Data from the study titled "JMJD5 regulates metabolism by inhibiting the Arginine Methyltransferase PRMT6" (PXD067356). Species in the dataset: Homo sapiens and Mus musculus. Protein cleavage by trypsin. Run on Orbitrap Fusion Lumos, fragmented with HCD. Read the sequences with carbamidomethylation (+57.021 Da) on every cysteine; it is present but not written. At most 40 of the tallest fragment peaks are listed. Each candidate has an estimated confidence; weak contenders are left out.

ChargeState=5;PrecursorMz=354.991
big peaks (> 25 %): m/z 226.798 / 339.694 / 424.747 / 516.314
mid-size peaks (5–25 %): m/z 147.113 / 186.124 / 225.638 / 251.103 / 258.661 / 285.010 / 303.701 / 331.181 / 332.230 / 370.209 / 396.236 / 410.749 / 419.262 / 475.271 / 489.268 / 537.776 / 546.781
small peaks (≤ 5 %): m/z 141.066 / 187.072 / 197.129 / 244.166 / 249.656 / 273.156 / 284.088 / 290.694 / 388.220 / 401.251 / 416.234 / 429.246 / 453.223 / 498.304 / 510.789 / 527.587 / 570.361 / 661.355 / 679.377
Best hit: RHRLDLGEDYPSGKK
Confidence in the match: 99%
Other possibilities: none in contention
PTMs: none
Bond coverage: 10 of 14
Order not fixed by the main ion series: R1-R3, L4-D5, G13-K14
Matched peaks: 147.113 y1, 186.124 internal GK, 187.072 internal GE, 225.638 b3^2+, 226.798 b5^3+, 249.656 y5-18^2+, 258.661 y5^2+, 273.156 internal SGK, 331.181 b5-17^2+, 332.230 y3, 339.694 b5^2+, 370.209 internal PSGK, 396.236 b6^2+, 401.251 y4-18, 416.234 b7-17^2+, 419.262 y4, 424.747 b7^2+, 453.223 y8-18^2+, 489.268 b8^2+, 498.304 y5-18, 516.314 y5, 537.776 b9-18^2+, 546.781 b9^2+, 661.355 b5-17, 679.377 y6